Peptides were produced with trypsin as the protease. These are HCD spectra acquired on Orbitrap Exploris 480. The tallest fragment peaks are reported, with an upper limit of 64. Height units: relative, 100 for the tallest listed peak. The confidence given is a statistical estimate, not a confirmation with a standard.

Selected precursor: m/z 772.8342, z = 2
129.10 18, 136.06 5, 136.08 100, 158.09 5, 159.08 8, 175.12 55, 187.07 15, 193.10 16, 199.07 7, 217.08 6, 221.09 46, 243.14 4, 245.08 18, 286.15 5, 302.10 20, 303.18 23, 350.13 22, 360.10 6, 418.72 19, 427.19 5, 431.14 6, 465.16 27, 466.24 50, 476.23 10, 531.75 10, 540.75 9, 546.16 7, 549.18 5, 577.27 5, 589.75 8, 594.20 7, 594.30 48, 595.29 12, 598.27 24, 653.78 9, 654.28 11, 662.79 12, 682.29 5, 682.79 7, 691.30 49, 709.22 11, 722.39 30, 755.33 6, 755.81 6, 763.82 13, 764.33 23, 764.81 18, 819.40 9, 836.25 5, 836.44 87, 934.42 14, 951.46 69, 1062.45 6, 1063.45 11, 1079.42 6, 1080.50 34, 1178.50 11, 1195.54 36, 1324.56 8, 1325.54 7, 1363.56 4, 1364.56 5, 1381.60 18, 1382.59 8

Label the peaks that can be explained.
175.12 y1, 303.18 y2, 466.24 y3, 594.30 y4, 722.39 y5, 836.44 y6, 418.72 y6^2+, 951.46 y7, 476.23 y7^2+, 1080.50 y8, 540.75 y8^2+, 1195.54 y9, 598.27 y9^2+, 1324.56 y10, 662.79 y10^2+, 1381.60 y11, 691.30 y11^2+, 221.09 b2, 350.13 b3, 465.16 b4, 594.20 b5, 709.22 b6, 1079.42 b9, 158.09 y1-NH3, 286.15 y2-NH3, 577.27 y4-NH3, 819.40 y6-NH3, 934.42 y7-NH3, 531.75 y8-H2O^2+, 1178.50 y9-NH3, 589.75 y9-NH3^2+, 653.78 y10-H2O^2+, 654.28 y10-NH3^2+, 1363.56 y11-H2O, 1364.56 y11-NH3, 682.29 y11-H2O^2+, 682.79 y11-NH3^2+, 193.10 a2, 763.82 precursor-H2O^2+, 764.33 precursor-NH3^2+, 159.08 internal GE-CO, 187.07 internal GE, 217.08 internal ED-CO, 243.14 internal NK, 245.08 internal ED, 302.10 internal GED, 360.10 internal DEN[+0.9840], 431.14 internal GEDE, 136.08 imm(Y)

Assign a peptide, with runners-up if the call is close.
#1 YGEDEN[+0.9840]NKQYQR - confident

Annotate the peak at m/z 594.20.
m/z 594.20 is due to b5, that is, the first 5 residues (YGEDE), charge 1+.